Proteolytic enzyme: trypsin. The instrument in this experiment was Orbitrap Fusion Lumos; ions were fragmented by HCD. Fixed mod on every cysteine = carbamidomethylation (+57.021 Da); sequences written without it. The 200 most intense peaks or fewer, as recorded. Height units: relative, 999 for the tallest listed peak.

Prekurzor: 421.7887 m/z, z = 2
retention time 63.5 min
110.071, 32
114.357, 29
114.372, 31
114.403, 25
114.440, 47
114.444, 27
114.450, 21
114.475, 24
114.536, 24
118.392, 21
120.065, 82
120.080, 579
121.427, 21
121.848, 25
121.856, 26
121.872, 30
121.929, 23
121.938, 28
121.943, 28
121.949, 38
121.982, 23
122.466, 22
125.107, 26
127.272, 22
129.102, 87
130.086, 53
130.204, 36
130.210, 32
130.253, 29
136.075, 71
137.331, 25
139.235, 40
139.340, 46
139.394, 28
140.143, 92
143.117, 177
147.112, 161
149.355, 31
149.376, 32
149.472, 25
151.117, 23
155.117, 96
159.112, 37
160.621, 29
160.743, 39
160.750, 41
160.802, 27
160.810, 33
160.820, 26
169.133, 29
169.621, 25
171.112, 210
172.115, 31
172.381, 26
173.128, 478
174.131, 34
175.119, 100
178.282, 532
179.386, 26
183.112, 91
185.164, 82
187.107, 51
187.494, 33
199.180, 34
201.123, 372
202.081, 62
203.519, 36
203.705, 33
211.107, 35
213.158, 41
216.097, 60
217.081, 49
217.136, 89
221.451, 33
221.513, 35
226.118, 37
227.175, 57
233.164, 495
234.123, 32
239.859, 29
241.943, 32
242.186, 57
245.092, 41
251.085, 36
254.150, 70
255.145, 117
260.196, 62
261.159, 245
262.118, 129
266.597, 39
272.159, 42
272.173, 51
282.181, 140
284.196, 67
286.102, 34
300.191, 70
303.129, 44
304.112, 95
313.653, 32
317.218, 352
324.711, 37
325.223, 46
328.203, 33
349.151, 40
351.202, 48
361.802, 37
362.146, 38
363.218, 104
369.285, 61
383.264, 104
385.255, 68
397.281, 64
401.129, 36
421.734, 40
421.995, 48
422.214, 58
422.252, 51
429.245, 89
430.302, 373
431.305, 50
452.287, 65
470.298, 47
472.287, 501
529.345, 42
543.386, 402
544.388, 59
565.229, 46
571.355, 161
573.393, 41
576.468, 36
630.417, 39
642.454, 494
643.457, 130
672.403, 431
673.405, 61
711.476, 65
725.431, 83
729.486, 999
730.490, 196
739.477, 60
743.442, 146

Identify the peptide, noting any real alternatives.
1. LSVLLGLK: almost certain, 99%

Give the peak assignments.
- 147.112: y1
- 260.196: y2
- 317.218: y3
- 430.302: y4
- 543.386: y5
- 642.454: y6
- 729.486: y7
- 201.123: b2
- 300.191: b3
- 129.102: y1-H2O
- 130.086: y1-NH3
- 242.186: y2-H2O
- 711.476: y7-H2O
- 183.112: b2-H2O
- 282.181: b3-H2O
- 173.128: a2
- 284.196: LLG internal
- 383.264: VLLG internal
- 397.281: LLGL internal
- 174.131: a2 M+1
- 431.305: y4 M+1
- 544.388: y5 M+1
- 643.457: y6 M+1
- 730.490: y7 M+1

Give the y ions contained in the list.
y1, y2, y3, y4, y5, y6 and y7.